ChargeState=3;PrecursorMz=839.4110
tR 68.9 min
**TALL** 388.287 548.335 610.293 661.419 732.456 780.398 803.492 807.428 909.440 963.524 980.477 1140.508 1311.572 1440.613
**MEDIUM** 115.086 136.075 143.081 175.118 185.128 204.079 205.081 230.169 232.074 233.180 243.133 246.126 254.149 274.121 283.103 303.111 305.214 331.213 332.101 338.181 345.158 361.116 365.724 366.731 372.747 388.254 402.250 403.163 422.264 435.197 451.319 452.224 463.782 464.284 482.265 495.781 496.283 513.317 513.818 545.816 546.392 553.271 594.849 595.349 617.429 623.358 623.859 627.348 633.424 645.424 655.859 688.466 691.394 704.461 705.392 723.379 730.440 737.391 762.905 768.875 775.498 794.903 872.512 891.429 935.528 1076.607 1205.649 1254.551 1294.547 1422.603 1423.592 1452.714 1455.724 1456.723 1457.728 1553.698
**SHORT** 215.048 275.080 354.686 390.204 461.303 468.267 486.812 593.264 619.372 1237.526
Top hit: K(+304.21)DLAAC(+57.02)LEGNC(+57.02)AEGLGTNYR, probability 50%; DK(+304.21)LAAC(+57.02)LEGNC(+57.02)AEGLGTNYR, probability 20%
These differ by one swap of neighbours.
Ion assignments (top candidate):
m/z 115.09: internal AA-CO
m/z 136.08: imm. Y
m/z 143.08: internal AA
m/z 175.12: y1
m/z 185.13: internal LA
m/z 204.08: internal AC(+57.02)-CO
m/z 232.07: internal AC(+57.02)
m/z 243.13: internal LE
m/z 246.13: internal C(+57.02)L-CO
m/z 274.12: internal C(+57.02)L
m/z 275.08: internal NC(+57.02)
m/z 303.11: internal AAC(+57.02)
m/z 305.21: whole tag
m/z 331.21: b3 2+
m/z 332.10: internal GNC(+57.02)
m/z 338.18: y2
m/z 345.16: internal AC(+57.02)L
m/z 361.12: internal C(+57.02)AE
m/z 366.73: b4 2+
m/z 402.25: b5 2+
m/z 403.16: internal C(+57.02)LE
m/z 435.20: y3-NH3
m/z 452.22: y3
m/z 482.27: b6 2+
m/z 548.34: b2
m/z 553.27: y4
m/z 593.26: y5-NH3
m/z 610.29: y5
m/z 633.42: a3
m/z 661.42: b3
m/z 704.46: a4
m/z 723.38: y6
m/z 732.46: b4
m/z 768.88: b11 2+
m/z 775.50: a5
m/z 780.40: y7
m/z 803.49: b5
m/z 891.43: y8-H2O
m/z 909.44: y8
m/z 935.53: a6
m/z 963.52: b6
m/z 980.48: y9
m/z 1076.61: b7
m/z 1140.51: y10
m/z 1205.65: b8
m/z 1237.53: y11-NH3
m/z 1254.55: y11
m/z 1294.55: y12-NH3
m/z 1311.57: y12
m/z 1422.60: y13-H2O
m/z 1423.59: y13-NH3
m/z 1440.61: y13
m/z 1553.70: y14

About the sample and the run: Organism of origin: Homo sapiens. Digested with trypsin. Acquisition details: instrument Orbitrap Exploris 480, fragmentation HCD.